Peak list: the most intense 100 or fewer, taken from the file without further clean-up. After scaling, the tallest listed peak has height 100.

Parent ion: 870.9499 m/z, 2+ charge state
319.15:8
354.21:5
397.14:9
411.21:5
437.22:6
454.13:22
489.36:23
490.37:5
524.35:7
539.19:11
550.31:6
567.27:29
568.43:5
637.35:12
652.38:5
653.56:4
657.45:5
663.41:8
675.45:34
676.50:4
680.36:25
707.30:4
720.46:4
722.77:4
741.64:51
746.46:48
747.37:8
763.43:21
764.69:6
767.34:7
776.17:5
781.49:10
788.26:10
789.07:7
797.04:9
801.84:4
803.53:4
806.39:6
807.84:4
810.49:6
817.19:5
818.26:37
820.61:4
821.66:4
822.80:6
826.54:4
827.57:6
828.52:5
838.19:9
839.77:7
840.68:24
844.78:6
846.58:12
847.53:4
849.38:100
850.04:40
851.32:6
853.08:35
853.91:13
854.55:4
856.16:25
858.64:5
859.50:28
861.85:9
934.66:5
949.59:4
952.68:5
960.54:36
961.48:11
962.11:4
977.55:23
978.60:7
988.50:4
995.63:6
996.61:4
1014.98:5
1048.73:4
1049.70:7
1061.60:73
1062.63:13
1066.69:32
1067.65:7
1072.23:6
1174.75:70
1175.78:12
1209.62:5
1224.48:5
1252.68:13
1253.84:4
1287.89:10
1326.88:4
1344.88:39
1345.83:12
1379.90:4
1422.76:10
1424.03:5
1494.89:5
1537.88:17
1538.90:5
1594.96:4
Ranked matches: {"(+43.01)-SEHGLLTTIAWGIDGK": "75%"}
Marked peaks: y3+ 319.15, b3+ 397.14, b4+ 454.13, y5+ 489.36, y5+ 13C 490.37, b5+ 567.27, b5+ 13C 568.43, a6+ 652.38, y6-H2O+ 657.45, b6-NH3+ 663.41, y6+ 675.45, y6+ 13C 676.50, b6+ 680.36, y14++ 741.64, y7+ 746.46, y7+ 13C 747.37, b7-H2O+ 763.43, b7+ 781.49, y15-H2O++ 797.04, y8+ 859.50, precursor-H2O++ 861.85, y9+ 960.54, y9+ 13C 961.48, b9-H2O+ 977.55, b9-H2O+ 13C 978.60, b9+ 995.63, b9+ 13C 996.61, y10+ 1061.60, y10+ 13C 1062.63, b10+ 1066.69, b10+ 13C 1067.65, y11+ 1174.75, y11+ 13C 1175.78, b11+ 1252.68, b11+ 13C 1253.84, y12+ 1287.89, y13-H2O+ 1326.88, y13+ 1344.88, y13+ 13C 1345.83, b13+ 1422.76, b14+ 1537.88, b14+ 13C 1538.90, b15+ 1594.96

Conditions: Sample species: Bacillus subtilis subsp. subtilis str. 168. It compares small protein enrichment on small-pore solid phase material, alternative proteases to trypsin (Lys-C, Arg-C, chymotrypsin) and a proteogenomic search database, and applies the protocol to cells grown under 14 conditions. Sample details: strain: 168 trp+; material: cells; extract: Lys-C digest; method: LTQ Orbitrap Elite, CID. Digest: trypsin. The experiment used CID for fragmentation. The fragment scans are low resolution (about ±0.5 m/z).